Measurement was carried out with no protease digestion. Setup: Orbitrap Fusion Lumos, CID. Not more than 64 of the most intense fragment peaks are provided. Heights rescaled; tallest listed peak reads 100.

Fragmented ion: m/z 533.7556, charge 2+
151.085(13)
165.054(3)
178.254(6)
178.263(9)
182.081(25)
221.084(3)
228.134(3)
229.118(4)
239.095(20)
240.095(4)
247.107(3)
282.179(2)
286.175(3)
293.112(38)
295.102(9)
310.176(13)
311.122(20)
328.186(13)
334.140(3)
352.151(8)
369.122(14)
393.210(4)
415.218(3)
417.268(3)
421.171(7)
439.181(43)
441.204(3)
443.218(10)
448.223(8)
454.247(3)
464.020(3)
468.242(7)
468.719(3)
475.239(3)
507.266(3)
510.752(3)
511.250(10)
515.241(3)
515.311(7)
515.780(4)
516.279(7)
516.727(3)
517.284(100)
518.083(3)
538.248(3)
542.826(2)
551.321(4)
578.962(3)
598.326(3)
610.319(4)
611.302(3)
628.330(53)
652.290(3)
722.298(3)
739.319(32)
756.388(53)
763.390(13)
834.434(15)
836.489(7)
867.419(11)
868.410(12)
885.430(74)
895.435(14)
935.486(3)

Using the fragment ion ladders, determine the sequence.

Neutral mass 1065.497 Da (precursor m/z 533.7556, 2+).

The y ladder begins at 19.018 (water plus a proton) and is read from the C-terminus:
y1 182.081: +163.063 = Y
y2 311.122: +129.041 = E
y3 439.181: +128.059 = Q
y4 538.248: +99.067 = V
y5 652.290: +114.042 = N
y6 739.319: +87.029 = S
From the last y ion to the intact peptide (MH+): 327.18 = an unread stretch

b series read N-terminus first; origin at a proton (1.007):
b2 229.118: +228.111 = a gap that fits D + L/I, or E + V, or M + P (order open)
b3 328.186: +99.068 = V
b4 415.218: +87.032 = S
b6 628.330: +213.112 = a gap that fits G + R, or N + V (order open)
b7 756.388: +128.058 = Q
b8 885.430: +129.042 = E
Going from the last b ion to the whole peptide (MH+ minus water): 163.06 = Y

These singly charged ions give only part of the sequence: <gap 228.111>VSNVQEY.

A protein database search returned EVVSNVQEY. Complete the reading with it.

- EV: calculated 228.111, observed 228.111
Peptide mass: 1065.498 Da (calculated).

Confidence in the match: 0.99
Peaks accounted for: 182.08: y1 | 311.12: y2 | 439.18: y3 | 538.25: y4 | 652.29: y5 | 739.32: y6 | 229.12: b2 | 328.19: b3 | 415.22: b4 | 628.33: b6 | 756.39: b7 | 885.43: b8 | 293.11: y2-H2O | 421.17: y3-H2O | 722.30: y6-NH3 | 310.18: b3-H2O | 511.25: b5-H2O | 610.32: b6-H2O | 611.30: b6-NH3 | 867.42: b8-H2O | 868.41: b8-NH3 | 228.13: int VQ | 286.18: int VVS